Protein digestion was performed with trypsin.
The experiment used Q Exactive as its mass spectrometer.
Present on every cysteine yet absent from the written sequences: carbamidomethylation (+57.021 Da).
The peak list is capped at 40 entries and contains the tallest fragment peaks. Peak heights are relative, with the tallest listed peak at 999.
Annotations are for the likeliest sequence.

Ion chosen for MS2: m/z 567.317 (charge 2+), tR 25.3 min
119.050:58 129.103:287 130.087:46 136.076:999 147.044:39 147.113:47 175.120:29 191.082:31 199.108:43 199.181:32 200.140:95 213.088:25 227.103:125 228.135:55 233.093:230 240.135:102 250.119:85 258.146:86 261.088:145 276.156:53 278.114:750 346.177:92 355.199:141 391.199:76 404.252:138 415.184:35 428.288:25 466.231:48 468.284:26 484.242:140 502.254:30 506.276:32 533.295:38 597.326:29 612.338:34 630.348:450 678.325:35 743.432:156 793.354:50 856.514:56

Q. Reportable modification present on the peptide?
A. No modification to report.

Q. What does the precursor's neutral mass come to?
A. Mass (neutral) 1132.619 Da, computed as (m/z − 1.00728) × 2.

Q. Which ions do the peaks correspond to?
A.
147.113,y1 +K
276.156,y2 +E
404.252,y3 +K
533.295,y4 +E
630.348,y5 +P
743.432,y6 +L
856.514,y7 +I
278.114,b2 +YN
391.199,b3 +I
129.103,y1-18
130.087,y1-17
258.146,y2-18
612.338,y5-18
261.088,b2-17
250.119,a2
199.108,int PE-28
200.140,int NI-28
227.103,int PE
228.135,int NI
355.199,int PEK
468.284,int LPEK
484.242,int PEKE
136.076,Y immonium

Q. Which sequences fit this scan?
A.
- YNILPEKEK (confidence 99%)

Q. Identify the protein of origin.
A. Alpha-2-macroglobulin (A2M, F6RI47), residues 1332 to 1340.

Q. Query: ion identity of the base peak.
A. That's Y immonium at m/z 136.076, in other words the immonium ion of tyrosine.

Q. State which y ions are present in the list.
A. y1, y2, y3, y4, y5, y6 and y7.